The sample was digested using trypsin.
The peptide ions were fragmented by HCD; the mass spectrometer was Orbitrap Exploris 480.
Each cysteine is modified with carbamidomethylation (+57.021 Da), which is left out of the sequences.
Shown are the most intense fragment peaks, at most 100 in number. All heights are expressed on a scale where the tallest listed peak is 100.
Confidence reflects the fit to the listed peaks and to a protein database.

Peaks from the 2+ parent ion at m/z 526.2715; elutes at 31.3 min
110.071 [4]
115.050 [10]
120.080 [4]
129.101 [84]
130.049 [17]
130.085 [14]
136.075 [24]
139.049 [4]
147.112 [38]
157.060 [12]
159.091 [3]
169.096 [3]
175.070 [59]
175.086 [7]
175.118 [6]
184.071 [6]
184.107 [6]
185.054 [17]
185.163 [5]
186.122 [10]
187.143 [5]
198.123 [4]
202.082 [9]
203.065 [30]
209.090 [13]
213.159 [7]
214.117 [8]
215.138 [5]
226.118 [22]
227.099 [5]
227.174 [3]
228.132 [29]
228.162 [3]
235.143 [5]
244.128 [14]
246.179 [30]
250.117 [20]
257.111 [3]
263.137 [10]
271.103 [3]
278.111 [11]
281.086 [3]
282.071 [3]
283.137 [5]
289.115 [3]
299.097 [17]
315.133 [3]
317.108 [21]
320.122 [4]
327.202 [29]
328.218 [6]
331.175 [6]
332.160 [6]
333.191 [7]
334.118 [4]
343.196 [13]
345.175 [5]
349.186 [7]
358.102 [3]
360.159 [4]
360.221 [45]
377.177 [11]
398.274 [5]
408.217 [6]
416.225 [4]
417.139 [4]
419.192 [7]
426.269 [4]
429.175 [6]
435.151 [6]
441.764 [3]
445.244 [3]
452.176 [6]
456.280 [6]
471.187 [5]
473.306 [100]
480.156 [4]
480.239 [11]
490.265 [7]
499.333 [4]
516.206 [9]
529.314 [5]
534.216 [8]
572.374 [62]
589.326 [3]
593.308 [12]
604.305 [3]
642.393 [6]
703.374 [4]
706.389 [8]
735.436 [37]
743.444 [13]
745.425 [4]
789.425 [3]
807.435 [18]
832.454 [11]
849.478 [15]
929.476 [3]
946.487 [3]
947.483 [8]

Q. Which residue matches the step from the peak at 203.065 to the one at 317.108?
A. Measured gap 114.043 versus residue mass 114.043: a match to asparagine (N).

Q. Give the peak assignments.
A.
- y1, 147.112
- y2, 246.179
- y3, 360.221
- y4, 473.306
- y5, 572.374
- y6, 735.436
- y7, 849.478
- b2, 203.065
- b3, 317.108
- y1-H2O, 129.101
- y1-NH3, 130.085
- y3-NH3, 343.196
- y4-NH3, 456.280
- y7-NH3, 832.454
- b2-H2O, 185.054
- b3-H2O, 299.097
- a2, 175.070
- a3, 289.115
- SN-H2O internal, 184.071
- VL-CO internal, 185.163
- NV-CO internal, 186.122
- SN internal, 202.082
- VL internal, 213.159
- NV internal, 214.117
- LN internal, 228.132
- YV-CO internal, 235.143
- NY-CO internal, 250.117
- YV internal, 263.137
- NY internal, 278.111
- VLN internal, 327.202
- NYV internal, 377.177
- VLNV internal, 426.269
- NYVL internal, 490.265
- imm. Y, 136.075

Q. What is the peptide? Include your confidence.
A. DSNYVLNVK
Estimated confidence: 99%
Next best: none
Apparently also in the isolation window: DKTIIM[+15.9949]WK, charge 2, m/z 525.78; its peaks: b2 244.128, y2 333.191, b3 345.175, y4 593.308, y5 706.389, y6 807.435